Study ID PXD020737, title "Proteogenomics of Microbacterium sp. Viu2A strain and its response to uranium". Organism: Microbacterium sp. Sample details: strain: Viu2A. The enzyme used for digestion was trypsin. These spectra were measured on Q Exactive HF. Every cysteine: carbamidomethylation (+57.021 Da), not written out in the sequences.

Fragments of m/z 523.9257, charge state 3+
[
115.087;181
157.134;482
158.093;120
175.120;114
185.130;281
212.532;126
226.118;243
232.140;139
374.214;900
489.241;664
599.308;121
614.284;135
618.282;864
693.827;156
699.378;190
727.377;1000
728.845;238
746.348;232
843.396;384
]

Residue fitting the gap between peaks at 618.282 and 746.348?
The distance between the peaks is 128.066, which fits the residue mass of glutamine (Q), 128.059.

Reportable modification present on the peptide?
No, nothing to report.

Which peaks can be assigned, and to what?
y1 +R = 175.120, y2 +G = 232.140, y4 +AA = 374.214, y5 +D = 489.241, y6 +E = 618.282, y7 +Q = 746.348, y8 +P = 843.396, y13^2 = 728.845, b2 +IA = 185.130, b5 +ERE = 599.308, b6 +Q = 727.377, y1-17 = 158.093, a2 = 157.134, a6 = 699.378, int QP = 226.118

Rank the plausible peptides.
IAEREQPQEDAAGR
Confidence: firm, 99%

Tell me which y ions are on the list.
y1, y2, y4, y5, y6, y7, y8 and y13.

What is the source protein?
Ribonuclease E (F6W70_09845, A0AAD3X5V5, Microbacterium maritypicum), residues 199 to 212.

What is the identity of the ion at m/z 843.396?
The peak at m/z 843.396 is y8: the last 8 residues (PQEDAAGR), charge 1+.